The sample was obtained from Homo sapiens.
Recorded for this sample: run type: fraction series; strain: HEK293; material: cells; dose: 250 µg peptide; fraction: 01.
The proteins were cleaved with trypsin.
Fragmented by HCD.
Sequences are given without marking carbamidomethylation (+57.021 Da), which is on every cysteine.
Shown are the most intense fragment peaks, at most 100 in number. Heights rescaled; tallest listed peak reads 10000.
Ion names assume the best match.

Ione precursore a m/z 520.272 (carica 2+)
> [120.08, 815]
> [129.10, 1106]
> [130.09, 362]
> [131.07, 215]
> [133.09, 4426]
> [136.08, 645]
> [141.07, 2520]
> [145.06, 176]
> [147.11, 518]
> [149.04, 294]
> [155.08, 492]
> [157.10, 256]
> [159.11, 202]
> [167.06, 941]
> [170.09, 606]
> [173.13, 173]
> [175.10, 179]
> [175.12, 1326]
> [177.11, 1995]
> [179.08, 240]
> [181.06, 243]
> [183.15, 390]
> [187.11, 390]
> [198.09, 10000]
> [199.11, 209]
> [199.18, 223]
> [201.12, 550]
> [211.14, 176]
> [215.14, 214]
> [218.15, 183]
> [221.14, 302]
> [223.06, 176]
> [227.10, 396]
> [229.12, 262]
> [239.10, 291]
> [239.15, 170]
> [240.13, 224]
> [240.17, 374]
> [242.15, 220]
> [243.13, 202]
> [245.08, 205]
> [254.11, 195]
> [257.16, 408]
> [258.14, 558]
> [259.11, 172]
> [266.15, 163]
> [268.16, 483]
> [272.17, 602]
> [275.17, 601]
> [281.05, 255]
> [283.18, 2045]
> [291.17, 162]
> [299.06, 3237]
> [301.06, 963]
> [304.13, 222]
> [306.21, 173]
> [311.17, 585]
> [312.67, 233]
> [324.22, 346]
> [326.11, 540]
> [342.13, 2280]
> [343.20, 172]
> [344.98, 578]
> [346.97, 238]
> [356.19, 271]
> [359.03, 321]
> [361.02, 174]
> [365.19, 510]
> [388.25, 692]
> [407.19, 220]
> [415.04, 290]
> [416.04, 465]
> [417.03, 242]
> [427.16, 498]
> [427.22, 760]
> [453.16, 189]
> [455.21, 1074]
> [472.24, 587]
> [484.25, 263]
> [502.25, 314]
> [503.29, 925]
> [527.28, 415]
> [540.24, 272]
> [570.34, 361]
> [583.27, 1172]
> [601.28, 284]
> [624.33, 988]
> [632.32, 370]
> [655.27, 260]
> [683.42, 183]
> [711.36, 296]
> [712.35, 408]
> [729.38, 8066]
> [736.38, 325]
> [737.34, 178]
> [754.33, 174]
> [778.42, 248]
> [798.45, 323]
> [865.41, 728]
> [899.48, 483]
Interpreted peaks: 147.11 = y1 +K, 275.17 = y2 +Q, 388.25 = y3 +L, 632.32 = y5 +ED, 729.38 = y6 +P, 365.19 = y6 2+, 899.48 = y8 +GL, 141.07 = b1 +(carb)-P, 198.09 = b2 +G, 311.17 = b3 +L, 129.10 = y1-H2O, 130.09 = y1-NH3, 257.16 = y2-H2O, 258.14 = y2-NH3, 711.36 = y6-H2O, 712.35 = y6-NH3, 356.19 = y6-H2O 2+, 170.09 = a2, 283.18 = a3, 183.15 = int LP-CO, 199.11 = int PE-CO, 201.12 = int DL-CO, 211.14 = int LP, 227.10 = int PE, 229.12 = int DL, 242.15 = int LQ, 245.08 = int ED, 268.16 = int GLP, 342.13 = int PED, 455.21 = int LPED, 583.27 = int PEDLQ
Suggested sequence: (carb)-PGLPEDLQK (prob. 99%)
Modifications: carbamylation on the N-terminus
Calculated monoisotopic mass: 1038.5346 Da
Matched intensity: 53%
Cleavages seen: 7 of 8
Source protein: Protein CMSS1 (CMSS1, Q9BQ75)
Organism: Homo sapiens
Residues the ladder does not order: E5-D6